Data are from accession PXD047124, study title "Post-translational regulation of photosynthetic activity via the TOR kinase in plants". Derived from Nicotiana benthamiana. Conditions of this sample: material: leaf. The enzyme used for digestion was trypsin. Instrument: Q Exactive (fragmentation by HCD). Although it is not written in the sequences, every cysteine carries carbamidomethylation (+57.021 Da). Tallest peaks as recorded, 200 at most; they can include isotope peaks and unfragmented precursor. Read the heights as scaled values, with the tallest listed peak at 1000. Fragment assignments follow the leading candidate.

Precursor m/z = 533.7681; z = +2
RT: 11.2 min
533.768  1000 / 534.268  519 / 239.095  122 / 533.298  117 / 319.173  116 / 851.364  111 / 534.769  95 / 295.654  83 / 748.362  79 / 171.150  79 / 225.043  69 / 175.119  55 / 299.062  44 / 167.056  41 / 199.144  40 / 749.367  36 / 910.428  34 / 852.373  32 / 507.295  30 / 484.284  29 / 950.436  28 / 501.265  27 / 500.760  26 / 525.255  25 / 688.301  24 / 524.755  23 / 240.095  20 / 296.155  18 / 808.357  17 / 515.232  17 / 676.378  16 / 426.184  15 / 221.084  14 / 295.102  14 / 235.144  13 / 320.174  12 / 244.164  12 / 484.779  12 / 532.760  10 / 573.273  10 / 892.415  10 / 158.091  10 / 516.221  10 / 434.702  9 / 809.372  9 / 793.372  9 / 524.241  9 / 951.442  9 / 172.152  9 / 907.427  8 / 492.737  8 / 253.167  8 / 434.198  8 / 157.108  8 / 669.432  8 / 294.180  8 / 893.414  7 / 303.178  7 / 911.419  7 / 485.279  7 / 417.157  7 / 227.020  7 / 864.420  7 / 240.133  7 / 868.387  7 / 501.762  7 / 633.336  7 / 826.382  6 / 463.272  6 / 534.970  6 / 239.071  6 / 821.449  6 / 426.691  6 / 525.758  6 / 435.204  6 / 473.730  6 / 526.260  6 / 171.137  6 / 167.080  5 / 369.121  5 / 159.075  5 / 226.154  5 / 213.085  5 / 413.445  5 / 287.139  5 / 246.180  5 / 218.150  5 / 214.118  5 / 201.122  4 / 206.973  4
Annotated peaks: 157.108 y1-H2O; 158.091 y1-NH3; 171.150 a2; 172.152 a2 isotope; 175.119 y1; 199.144 b2; 287.139 y5-NH3 2+; 295.654 y5 2+; 296.155 y5 2+ isotope; 319.173 y3; 320.174 y3 isotope; 426.184 y7-NH3 2+; 434.198 y4; 434.702 y7 2+; 435.204 y7 2+ isotope; 525.255 p-NH3 2+; 525.758 p-NH3 2+ isotope; 526.260 p-NH3 2+ 2nd isotope; 533.768 p 2+; 534.268 internal VYDR; 573.273 y5-NH3; 633.336 b5; 688.301 y6-NH3; 748.362 b6; 749.367 b6 isotope; 851.364 y7-NH3; 852.373 y7-NH3 isotope; 864.420 a8; 868.387 y7; 892.415 b8; 893.414 b8 isotope; 950.436 y8-NH3; 951.442 y8-NH3 isotope
Top candidate: VVYDRDSGR (95%)
PTMs: none; Theoretical neutral mass: 1065.5203 Da; Precursor mass error: +1.2 ppm; Explained intensity: 70%; Backbone bonds with an ion: 5 of 8; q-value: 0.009; Neutral mass: 1065.522 Da